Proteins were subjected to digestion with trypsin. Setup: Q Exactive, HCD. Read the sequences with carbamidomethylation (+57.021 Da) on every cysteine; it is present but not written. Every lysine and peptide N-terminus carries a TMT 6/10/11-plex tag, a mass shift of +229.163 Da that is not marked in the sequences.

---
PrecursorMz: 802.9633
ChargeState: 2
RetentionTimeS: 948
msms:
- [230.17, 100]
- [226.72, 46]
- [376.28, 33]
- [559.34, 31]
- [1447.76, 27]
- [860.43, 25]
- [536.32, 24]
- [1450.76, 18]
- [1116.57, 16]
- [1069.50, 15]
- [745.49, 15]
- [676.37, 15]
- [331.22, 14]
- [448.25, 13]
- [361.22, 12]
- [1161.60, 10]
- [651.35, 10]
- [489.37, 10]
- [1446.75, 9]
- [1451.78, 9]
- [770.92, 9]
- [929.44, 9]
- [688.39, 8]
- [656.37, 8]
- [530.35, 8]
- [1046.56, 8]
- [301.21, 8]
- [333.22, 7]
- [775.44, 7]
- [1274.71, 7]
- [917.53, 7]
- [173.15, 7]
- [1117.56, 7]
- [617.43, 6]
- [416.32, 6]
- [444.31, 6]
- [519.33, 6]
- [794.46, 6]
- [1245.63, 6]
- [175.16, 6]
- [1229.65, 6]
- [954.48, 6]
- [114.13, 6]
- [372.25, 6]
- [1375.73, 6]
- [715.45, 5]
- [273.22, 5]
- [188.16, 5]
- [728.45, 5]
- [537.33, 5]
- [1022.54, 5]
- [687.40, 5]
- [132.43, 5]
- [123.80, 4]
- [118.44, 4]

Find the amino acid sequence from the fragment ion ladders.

The precursor's neutral mass is 1603.912 Da, given m/z 802.9633 and charge 2+.

Start at 19.018 (water plus a proton) and follow the y series from the C-terminus:
y1 376.28: +357.26 = K(+229.16)
y2 489.37: +113.09 = L/I
y(n) 617.43: +128.06 = a mass that would fit Q, or A + G
y(n) 745.49: +128.06 = Q
y(n) 917.53: +172.04 = a mass that would fit D + G
y(n) 1046.56: +129.03 = E
y(n) 1161.60: +115.04 = D
MH+ exceeds the last y ion by 443.32, corresponding to an unassigned stretch

b ions, from the N-terminus, starting at a proton (1.007):
b1 331.22: +330.21 = T with the terminal +229.16
b2 444.31: +113.09 = L/I
b3 559.34: +115.03 = D
b4 688.39: +129.05 = E
b6 860.43: +172.04 = a mass that would fit D + G

The steps fix TLDE<gap 172.04>Q<gap 128.06>LK, where a mass stands for residues that they leave open. L = Leu or Ile.

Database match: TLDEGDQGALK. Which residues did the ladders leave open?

172.04: GD, 172.048 by calculation
128.06: GA, 128.059 by calculation
Calculated mass 1603.882 Da; observed 1603.912 Da.

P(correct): 99%
Peak assignments: tag ion = 230.17, b1 = 331.22, y1 = 376.28, a2 = 416.32, b2 = 444.31, y2 = 489.37, b3 = 559.34, y4 = 617.43, b4 = 688.39, y5-NH3 = 728.45, y5 = 745.49, precursor-NH3^2 = 794.46, b6 = 860.43, y7 = 917.53, y8 = 1046.56, b9 = 1116.57, b9 isotope = 1117.56, y9 = 1161.60, b10 = 1229.65, y10 = 1274.71